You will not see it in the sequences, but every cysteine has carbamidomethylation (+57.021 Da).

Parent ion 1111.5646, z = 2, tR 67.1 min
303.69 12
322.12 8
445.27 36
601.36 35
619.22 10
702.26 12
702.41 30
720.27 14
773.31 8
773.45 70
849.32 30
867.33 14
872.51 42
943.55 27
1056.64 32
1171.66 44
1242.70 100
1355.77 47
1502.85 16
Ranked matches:
- SGETEDTFIADLAVATGVGQIK, 99%
Modifications: none | Elemental formula: C96H156N24O36 | Calculated monoisotopic mass: 2221.1114 Da | Mass error: +1.5 ppm | Backbone bonds with an ion: 12 of 21 | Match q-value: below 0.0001 | From protein: Enolase (eno, A0A9R0UDF2) | Residues: 365-386 | Protein's organism: Amycolatopsis mediterranei | Order not fixed by the main ion series: S1-D6, G17-V18, G19-K22
Interpreted peaks: 445.27 [y4] | 601.36 [y6 +GV] | 702.41 [y7 +T] | 773.45 [y8 +A] | 872.51 [y9 +V] | 943.55 [y10 +A] | 1056.64 [y11 +L] | 1171.66 [y12 +D] | 1242.70 [y13 +A] | 1355.77 [y14 +I] | 1502.85 [y15 +F] | 619.22 [b6] | 720.27 [b7 +T] | 867.33 [b8 +F] | 702.26 [b7-H2O] | 849.32 [b8-H2O]

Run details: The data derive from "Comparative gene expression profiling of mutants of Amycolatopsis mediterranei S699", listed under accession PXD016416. Material from Amycolatopsis mediterranei S699 was analysed. Sample conditions: material: cells. Digested with trypsin. MS used: Q Exactive.